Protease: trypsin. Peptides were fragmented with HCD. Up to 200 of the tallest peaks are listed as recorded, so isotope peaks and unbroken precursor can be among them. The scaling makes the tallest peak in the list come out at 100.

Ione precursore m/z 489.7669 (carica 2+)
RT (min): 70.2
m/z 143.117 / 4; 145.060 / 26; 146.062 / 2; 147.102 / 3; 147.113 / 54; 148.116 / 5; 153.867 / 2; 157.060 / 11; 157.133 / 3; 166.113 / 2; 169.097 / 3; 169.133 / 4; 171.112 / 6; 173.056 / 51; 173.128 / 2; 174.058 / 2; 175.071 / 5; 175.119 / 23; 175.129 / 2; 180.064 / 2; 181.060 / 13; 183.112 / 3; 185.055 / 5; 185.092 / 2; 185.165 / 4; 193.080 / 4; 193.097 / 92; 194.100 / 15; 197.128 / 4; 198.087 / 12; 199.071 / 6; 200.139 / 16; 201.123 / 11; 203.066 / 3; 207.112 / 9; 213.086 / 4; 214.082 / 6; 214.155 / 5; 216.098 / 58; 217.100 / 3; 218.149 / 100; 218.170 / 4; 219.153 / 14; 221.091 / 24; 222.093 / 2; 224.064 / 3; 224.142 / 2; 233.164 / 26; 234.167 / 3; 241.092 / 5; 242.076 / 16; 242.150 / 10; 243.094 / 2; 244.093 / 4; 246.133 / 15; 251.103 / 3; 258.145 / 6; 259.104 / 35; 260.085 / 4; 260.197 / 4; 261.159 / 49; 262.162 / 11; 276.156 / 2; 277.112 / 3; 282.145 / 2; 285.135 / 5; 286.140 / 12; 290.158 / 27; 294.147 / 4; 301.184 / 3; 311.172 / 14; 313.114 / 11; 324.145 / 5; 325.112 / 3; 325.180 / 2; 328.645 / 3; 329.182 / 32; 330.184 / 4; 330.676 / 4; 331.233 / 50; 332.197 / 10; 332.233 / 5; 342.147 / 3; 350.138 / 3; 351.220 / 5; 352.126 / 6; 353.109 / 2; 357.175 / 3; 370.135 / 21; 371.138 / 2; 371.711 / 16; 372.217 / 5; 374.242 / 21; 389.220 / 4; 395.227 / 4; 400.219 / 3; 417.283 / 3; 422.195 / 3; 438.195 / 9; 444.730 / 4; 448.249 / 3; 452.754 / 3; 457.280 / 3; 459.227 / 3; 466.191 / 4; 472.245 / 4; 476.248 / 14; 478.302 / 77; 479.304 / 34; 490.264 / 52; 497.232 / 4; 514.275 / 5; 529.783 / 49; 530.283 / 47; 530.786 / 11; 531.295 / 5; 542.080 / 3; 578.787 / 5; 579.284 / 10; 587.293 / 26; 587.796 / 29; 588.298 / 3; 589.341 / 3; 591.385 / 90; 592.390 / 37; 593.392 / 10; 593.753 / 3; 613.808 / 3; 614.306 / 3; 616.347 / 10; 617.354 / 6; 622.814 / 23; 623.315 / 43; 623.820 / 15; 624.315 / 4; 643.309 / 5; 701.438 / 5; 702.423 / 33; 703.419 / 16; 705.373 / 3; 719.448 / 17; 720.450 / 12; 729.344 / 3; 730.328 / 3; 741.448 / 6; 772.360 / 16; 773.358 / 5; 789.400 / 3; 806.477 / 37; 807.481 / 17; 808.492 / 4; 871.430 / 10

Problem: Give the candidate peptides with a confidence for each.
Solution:
- GDSQIFIAK (confident)

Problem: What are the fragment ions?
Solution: 147.113 = y1, 218.149 = y2, 331.233 = y3, 478.302 = y4, 591.385 = y5, 719.448 = y6, 806.477 = y7, 173.056 = b2, 260.085 = b3, 200.139 = y2-H2O, 201.123 = y2-NH3, 702.423 = y6-NH3, 395.227 = y7-NH3++, 242.076 = b3-H2O, 370.135 = b4-H2O, 145.060 = a2, 311.172 = int SQI-H2O, 329.182 = int SQI, 332.197 = int FIA, 374.242 = int IFI, 389.220 = int QIF, 476.248 = int SQIF, 146.062 = a2 iso1, 148.116 = y1 iso1, 174.058 = b2 iso1, 219.153 = y2 iso1, 330.184 = int SQI iso1, 332.233 = y3 iso1, 371.138 = b4-H2O iso1, 479.304 = y4 iso1, 592.390 = y5 iso1, 593.392 = y5 iso2, 720.450 = y6 iso1, 807.481 = y7 iso1, 808.492 = y7 iso2

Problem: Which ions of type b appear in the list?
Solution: b2 and b3.

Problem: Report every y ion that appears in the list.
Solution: y1, y2, y3, y4, y5, y6 and y7.

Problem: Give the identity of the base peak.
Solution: m/z 218.149 is due to y2, that is, the last 2 residues (AK), charge 1+.